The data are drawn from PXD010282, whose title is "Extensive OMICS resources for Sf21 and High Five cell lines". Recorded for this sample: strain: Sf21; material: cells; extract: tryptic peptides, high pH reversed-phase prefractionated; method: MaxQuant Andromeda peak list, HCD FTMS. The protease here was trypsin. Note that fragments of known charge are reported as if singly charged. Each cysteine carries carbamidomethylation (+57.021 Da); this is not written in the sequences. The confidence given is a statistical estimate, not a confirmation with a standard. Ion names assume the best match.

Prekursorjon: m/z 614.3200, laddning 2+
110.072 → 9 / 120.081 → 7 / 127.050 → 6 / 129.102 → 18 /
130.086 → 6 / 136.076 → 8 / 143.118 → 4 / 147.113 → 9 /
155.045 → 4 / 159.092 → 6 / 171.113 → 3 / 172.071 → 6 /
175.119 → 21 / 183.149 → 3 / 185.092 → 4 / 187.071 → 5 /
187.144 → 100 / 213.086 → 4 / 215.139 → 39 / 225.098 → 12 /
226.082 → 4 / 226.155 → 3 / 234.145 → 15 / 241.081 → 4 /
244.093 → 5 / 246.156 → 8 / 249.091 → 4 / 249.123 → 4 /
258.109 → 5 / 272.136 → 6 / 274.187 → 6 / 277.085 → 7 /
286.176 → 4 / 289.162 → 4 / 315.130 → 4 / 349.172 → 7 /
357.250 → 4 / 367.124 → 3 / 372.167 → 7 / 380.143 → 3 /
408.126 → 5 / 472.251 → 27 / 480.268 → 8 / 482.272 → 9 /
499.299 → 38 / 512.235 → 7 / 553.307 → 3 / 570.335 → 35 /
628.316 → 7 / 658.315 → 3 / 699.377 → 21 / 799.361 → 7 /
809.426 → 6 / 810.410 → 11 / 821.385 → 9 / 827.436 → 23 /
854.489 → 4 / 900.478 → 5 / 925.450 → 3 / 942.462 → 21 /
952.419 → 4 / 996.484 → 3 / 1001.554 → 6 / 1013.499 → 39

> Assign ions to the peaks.
175.119 -> y1 | 187.071 -> int. AD | 187.144 -> a2 | 215.139 -> b2 | 244.093 -> int. DQ | 258.109 -> int. QE | 272.136 -> y2-NH3 | 286.176 -> b3 | 289.162 -> y2 | 315.130 -> int. ADQ | 482.272 -> y4-NH3 | 499.299 -> y4 | 512.235 -> b5-NH3 | 553.307 -> y5-NH3 | 570.335 -> y5 | 699.377 -> y6 | 809.426 -> y7-H2O | 810.410 -> y7-NH3 | 827.436 -> y7 | 942.462 -> y8 | 1013.499 -> y9

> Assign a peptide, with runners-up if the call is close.
#1 TLADQEAPINR, 99%

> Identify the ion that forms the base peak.
m/z 187.144 is a2: the first 2 residues (TL), charge 1+, minus CO.